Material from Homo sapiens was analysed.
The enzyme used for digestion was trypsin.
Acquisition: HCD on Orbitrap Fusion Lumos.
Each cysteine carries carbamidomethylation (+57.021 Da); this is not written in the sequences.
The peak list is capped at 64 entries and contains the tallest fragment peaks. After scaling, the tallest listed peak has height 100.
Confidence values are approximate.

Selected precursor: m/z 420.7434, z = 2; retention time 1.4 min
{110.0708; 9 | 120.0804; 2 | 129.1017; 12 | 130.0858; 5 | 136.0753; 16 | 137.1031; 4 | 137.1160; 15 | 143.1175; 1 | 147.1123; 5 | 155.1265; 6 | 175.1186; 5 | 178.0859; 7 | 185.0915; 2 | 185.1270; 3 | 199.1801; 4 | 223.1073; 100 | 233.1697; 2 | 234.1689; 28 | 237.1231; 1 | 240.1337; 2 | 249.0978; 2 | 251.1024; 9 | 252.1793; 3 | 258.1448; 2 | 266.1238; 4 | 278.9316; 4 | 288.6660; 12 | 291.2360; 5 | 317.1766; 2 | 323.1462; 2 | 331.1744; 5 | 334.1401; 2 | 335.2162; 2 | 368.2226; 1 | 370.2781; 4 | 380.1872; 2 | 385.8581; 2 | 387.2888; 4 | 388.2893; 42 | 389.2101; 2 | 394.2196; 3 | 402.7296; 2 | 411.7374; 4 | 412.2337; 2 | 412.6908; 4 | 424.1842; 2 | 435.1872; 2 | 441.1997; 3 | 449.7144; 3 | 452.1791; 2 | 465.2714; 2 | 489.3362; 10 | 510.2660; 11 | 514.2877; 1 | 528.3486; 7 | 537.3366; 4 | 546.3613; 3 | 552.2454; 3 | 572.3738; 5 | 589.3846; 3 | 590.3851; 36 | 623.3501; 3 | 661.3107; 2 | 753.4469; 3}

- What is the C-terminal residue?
  It is lysine (K).

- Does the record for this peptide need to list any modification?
  Yes. Modification list: a heavy SILAC label on K6 and a heavy SILAC label on K7.

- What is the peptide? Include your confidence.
  SYTTPK(+8.01)K(+8.01) 99%

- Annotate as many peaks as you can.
  136.0753 → Y immonium
137.1160 → y1-H2O
155.1265 → y1
223.1073 → a2
234.1689 → internal-PK(+8.01)
251.1024 → b2
291.2360 → y2
334.1401 → b3-H2O
335.2162 → internal-TPK(+8.01)
368.2226 → y6-H2O++
370.2781 → y3-H2O
388.2893 → y3
411.7374 → prec-H2O++
412.2337 → prec-NH3++
435.1872 → b4-H2O
489.3362 → y4
572.3738 → y5-H2O
590.3851 → y5
753.4469 → y6

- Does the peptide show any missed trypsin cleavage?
  Zero missed sites.

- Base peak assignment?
  The m/z 223.1073 peak is a2, meaning the first 2 residues (SY), charge 1+, minus CO.

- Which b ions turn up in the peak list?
  b2.

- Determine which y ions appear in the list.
  y1, y2, y3, y4, y5 and y6.